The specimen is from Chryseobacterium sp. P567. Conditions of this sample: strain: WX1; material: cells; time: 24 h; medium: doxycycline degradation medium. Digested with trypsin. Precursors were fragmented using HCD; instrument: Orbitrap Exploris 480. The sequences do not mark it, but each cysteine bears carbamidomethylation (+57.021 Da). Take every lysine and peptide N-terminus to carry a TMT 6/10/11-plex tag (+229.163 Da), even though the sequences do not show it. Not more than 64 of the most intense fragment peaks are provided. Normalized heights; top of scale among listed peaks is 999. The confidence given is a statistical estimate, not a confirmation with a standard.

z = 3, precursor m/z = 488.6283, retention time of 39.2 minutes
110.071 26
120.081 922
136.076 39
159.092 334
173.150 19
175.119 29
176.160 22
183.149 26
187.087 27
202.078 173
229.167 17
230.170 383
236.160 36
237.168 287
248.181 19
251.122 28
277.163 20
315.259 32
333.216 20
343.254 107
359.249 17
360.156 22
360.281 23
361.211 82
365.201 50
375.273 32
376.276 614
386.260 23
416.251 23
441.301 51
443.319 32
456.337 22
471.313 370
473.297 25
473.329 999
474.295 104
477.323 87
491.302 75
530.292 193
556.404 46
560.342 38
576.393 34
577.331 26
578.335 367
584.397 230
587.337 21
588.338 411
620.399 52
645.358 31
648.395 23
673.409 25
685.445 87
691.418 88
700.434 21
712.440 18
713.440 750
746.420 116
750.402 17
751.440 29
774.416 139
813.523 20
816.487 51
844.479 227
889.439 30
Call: LQIEMFPK - 99%
Modified residues: only the fixed ones
Chemical formula: C63[13C]8H116N12[15N]2O16S
Monoisotopic mass: 1462.8624 Da
Bond coverage: 7 of 7
Stretches of unproven order: none
Fragment assignments: 120.08 -> imm(F), 230.17 -> intact tag, 237.17 -> y2^2, 315.26 -> a1, 343.25 -> b1, 359.25 -> y1-17, 376.28 -> y1, 443.32 -> a2, 471.31 -> b2, 473.33 -> y2, 556.40 -> a3, 584.40 -> b3, 620.40 -> y3, 685.45 -> a4, 713.44 -> b4, 751.44 -> y4, 816.49 -> a5, 844.48 -> b5